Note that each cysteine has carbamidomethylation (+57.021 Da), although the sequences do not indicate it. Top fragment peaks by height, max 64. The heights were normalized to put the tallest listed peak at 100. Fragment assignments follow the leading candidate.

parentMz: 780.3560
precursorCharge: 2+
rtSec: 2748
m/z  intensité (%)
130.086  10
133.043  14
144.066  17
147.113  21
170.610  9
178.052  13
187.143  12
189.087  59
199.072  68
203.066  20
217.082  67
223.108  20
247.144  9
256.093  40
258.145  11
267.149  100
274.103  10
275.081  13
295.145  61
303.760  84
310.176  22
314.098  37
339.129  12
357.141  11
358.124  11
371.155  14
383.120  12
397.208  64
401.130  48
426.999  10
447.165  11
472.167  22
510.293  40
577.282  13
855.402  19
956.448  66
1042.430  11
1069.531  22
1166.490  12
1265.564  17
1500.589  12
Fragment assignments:
130.086 y(1)-NH3
133.043 immonium C(cam)
147.113 y(1)
189.087 a(2)
199.072 b(2)-H2O
203.066 internal DS
217.082 b(2)
256.093 internal DSA-H2O
274.103 internal DSA
275.081 internal NC
310.176 y(2)
314.098 b(3)-H2O
397.208 y(3)
401.130 b(4)-H2O
447.165 internal TNCA
472.167 b(5)-H2O
510.293 y(4)
855.402 y(7)
956.448 y(8)
1069.531 y(9)
Putative peptide: DTDSAITNCALSYK picked at isotope +1
Estimated confidence: 90%
Modified residues: only the fixed ones
Elemental formula: C64H103N17O26S
Monoisotopic mass: 1557.6981 Da
Matched intensity: 59%
Cleavages seen: 8 of 13
Observed mass: 1558.697 Da (M+1 peak)

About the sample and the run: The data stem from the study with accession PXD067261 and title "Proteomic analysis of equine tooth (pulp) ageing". This sample is of Equus caballus origin. Sample conditions: material: dental pulp of cheek tooth; extract: guanidine hydrochloride extract. The digestion used trypsin. The measurements were made on Q Exactive HF.